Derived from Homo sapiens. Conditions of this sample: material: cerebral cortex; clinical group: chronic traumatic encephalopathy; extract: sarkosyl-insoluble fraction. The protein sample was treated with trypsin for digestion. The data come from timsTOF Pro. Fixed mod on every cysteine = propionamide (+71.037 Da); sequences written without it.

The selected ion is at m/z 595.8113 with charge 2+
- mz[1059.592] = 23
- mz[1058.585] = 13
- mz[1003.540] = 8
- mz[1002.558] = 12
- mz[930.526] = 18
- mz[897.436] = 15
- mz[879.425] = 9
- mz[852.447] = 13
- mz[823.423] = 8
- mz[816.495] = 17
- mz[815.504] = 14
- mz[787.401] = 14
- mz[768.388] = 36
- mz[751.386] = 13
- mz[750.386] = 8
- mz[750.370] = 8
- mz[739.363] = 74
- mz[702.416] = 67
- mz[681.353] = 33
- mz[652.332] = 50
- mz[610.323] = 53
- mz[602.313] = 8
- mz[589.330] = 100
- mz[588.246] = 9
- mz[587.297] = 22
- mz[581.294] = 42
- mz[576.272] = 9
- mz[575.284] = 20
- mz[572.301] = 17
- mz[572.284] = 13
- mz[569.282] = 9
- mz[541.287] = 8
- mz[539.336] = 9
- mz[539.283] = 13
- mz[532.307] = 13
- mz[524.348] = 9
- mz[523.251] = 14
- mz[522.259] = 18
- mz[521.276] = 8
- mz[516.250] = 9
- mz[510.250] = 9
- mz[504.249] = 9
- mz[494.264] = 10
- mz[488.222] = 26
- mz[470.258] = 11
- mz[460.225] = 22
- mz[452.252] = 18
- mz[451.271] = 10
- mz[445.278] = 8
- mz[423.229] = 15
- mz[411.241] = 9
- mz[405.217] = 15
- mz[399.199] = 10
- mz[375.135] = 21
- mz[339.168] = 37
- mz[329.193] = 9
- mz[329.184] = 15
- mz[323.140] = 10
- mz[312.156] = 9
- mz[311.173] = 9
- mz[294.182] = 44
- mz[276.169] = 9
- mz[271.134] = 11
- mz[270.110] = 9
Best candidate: GLGE[Dehydrated]ISAASEFK
How sure: highly likely, 85%
Molecular formula: C53H83N13O18 | Mass error: +8.5 ppm | Intensity explained: 43% | Backbone bonds with an ion: 7 of 11 | Species: Homo sapiens
Peak assignments:
739.363  y7+
610.323  b7+
652.332  y6+
294.182  y2+
581.294  y5+
339.168  b4+
768.388  b9+
681.353  b8+
587.297  prec-NH3++
452.252  b5+
423.229  y3+
405.217  y3-H2O+
897.436  b10+
852.447  y8+
539.283  b6+
312.156  int. E[Dehydrated]IS
879.425  b10-H2O+
311.173  a4+
750.386  b9-H2O+
521.276  b6-H2O+